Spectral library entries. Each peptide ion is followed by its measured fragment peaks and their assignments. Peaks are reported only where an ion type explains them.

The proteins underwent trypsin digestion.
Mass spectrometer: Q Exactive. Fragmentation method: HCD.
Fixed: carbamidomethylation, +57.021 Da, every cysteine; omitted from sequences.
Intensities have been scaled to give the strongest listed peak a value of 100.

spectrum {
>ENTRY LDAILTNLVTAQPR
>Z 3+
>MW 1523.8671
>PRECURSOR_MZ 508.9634
mz[175.119]=16 <y1>
mz[185.128]=14 <AI internal>
mz[229.117]=22 <b2>
mz[272.170]=13 <y2>
mz[300.157]=26 <b3>
mz[471.266]=14 <y4>
mz[572.316]=100 <y5>
mz[671.381]=36 <y6>
}
Reliability: almost certain

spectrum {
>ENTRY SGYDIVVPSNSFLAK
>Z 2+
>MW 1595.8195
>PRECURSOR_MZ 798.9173
mz[120.081]=10 <imm(F)>
mz[129.102]=8 <y1-H2O>
mz[136.076]=82 <imm(Y)>
mz[145.060]=9 <b2>
mz[201.124]=18 <y2-NH3>
mz[213.159]=9 <IV internal>
mz[229.117]=11 <DI internal>
mz[279.097]=24 <YD internal>
mz[299.135]=12 <PSN internal>
mz[308.124]=20 <b3>
mz[328.187]=9 <DIV internal>
mz[331.234]=10 <y3>
mz[336.118]=17 <GYD internal>
mz[386.166]=15 <PSNS internal>
mz[405.140]=12 <b4-H2O>
mz[423.150]=85 <b4>
mz[478.303]=12 <y4>
mz[508.240]=23 <a5>
mz[518.223]=8 <b5-H2O>
mz[533.232]=15 <PSNSF internal>
mz[536.235]=22 <b5>
mz[635.309]=12 <b6>
mz[646.317]=12 <PSNSFL internal>
mz[863.461]=100 <y8>
mz[962.531]=31 <y9>
mz[1061.593]=22 <y10>
}
Reliability: almost certain

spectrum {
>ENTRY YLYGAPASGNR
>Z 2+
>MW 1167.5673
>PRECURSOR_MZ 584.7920
mz[86.097]=62 <imm(L/I)>
mz[101.071]=16 <GA-CO internal>
mz[129.066]=10 <GA internal>
mz[136.076]=100 <imm(Y)>
mz[175.119]=31 <y1>
mz[221.091]=18 <YG internal>
mz[249.160]=42 <a2>
mz[277.155]=10 <b2>
mz[292.130]=10 <YGA internal>
mz[301.156]=12 <y6(2+)>
mz[433.213]=8 <y4>
mz[601.307]=39 <y6>
mz[729.362]=30 <y8>
mz[892.423]=41 <y9>
}
Reliability: almost certain

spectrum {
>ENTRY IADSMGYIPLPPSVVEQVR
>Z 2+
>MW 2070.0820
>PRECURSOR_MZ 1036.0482
mz[175.119]=2 <y1>
mz[219.081]=2 <SM internal>
mz[274.104]=3 <ADS internal>
mz[276.102]=3 <SMG internal>
mz[300.158]=2 <b3>
mz[334.176]=3 <GYI internal>
mz[352.135]=3 <MGY internal>
mz[387.184]=2 <b4>
mz[391.125]=2 <DSMG internal>
mz[402.246]=4 <y3>
mz[439.166]=5 <SMGY internal>
mz[480.281]=3 <PPSVV internal>
mz[505.786]=5 <y9(2+)>
mz[575.252]=2 <b6>
mz[630.363]=2 <y5>
mz[720.305]=3 <b7-H2O>
mz[738.308]=5 <b7>
mz[913.500]=3 <y8>
mz[993.536]=8 <y9-NH3>
mz[1010.564]=30 <y9>
mz[1123.655]=2 <y10>
mz[1203.676]=3 <y11-NH3>
mz[1220.702]=100 <y11>
mz[1333.790]=12 <y12>
mz[1496.832]=3 <y13>
mz[1553.859]=6 <y14>
}
Reliability: almost certain